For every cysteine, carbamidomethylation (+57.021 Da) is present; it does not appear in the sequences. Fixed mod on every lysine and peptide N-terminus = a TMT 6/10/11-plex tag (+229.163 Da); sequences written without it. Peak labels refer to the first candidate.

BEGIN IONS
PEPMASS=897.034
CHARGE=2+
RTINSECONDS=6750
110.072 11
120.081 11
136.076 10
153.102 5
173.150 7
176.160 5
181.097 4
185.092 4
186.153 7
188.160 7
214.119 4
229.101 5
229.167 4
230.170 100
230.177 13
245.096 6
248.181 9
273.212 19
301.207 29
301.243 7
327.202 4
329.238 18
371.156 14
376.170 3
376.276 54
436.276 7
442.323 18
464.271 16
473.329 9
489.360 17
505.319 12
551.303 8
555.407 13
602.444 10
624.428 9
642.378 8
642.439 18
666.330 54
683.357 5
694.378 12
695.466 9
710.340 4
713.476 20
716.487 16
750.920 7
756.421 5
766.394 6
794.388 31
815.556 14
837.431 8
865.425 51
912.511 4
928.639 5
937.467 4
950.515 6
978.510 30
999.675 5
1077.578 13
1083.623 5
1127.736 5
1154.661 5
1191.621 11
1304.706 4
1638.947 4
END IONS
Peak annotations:
| m/z | ion |
|---|---|
| 376.276 | y1 +K |
| 489.360 | y2 +L |
| 602.444 | y3 +L |
| 716.487 | y4 +N |
| 815.556 | y5 +V |
| 928.639 | y6 +I |
| 999.675 | y7 +A |
| 1127.736 | y8 +Q |
| 301.207 | b1 +A |
| 464.271 | b2 +Y |
| 551.303 | b3 +S |
| 666.330 | b4 +D |
| 794.388 | b5 +Q |
| 865.425 | b6 +A |
| 978.510 | b7 +I |
| 1077.578 | b8 +V |
| 1191.621 | b9 +N |
| 1304.706 | b10 +L |
| 273.212 | a1 |
| 436.276 | a2 |
| 766.394 | a5 |
| 837.431 | a6 |
| 950.515 | a7 |
| 214.119 | VN internal |
| 327.202 | IVN internal |
| 136.076 | Y immonium |
| 230.170 | cleaved tag |
First choice: AYSDQAIVNLLK
Certainty: 0.99
PTMs: only the fixed ones
Elemental formula: C76[13C]8H139N17[15N]2O23
Source protein: Stalled ribosome sensor GCN1 (GCN1, Q92616)
Residues: 2610-2621
Measured neutral mass: 1792.053 Da
Residues whose order the peaks leave open: none

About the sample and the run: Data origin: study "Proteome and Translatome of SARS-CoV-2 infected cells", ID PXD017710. Sample origin: Homo sapiens. Conditions of this sample: run type: fraction series; material: cells; fraction: 6. Digestion of the proteins employed trypsin. The instrument in this experiment was Q Exactive HF; ions were fragmented by HCD.